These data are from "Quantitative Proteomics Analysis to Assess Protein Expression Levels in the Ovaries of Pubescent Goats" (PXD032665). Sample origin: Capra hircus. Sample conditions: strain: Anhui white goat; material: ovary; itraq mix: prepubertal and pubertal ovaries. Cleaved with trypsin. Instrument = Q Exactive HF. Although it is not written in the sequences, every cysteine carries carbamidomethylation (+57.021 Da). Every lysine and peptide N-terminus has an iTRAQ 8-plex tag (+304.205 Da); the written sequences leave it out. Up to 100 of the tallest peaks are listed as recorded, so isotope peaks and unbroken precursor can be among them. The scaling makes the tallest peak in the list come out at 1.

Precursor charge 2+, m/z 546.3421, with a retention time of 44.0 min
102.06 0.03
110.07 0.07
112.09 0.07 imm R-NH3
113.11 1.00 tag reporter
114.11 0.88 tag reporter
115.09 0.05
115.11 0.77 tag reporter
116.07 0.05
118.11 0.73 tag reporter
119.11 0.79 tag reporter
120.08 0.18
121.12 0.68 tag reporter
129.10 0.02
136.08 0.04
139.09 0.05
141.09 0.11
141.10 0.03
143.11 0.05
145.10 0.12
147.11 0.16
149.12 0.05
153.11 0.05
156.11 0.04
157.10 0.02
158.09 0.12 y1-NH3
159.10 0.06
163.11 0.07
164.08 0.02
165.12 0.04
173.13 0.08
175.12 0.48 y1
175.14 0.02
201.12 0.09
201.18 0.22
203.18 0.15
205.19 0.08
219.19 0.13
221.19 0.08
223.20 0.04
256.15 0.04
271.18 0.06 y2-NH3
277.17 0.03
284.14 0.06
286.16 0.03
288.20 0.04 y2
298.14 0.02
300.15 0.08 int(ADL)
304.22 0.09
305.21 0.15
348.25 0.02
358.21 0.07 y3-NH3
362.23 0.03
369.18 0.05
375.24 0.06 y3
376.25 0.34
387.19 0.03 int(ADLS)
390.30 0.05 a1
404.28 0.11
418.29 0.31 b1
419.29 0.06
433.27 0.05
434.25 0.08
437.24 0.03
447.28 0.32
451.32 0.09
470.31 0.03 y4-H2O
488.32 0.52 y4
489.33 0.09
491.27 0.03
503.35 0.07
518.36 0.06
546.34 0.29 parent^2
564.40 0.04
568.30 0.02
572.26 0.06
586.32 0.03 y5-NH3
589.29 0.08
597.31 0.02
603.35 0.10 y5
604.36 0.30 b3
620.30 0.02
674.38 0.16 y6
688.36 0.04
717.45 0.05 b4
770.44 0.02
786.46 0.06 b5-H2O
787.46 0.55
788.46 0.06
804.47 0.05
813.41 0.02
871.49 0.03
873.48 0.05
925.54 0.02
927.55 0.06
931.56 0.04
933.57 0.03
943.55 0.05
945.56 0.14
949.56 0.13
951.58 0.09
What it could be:
  LADLSLR (75%)
  IADISLR (15%)
These differ only by I and L, which have the same mass.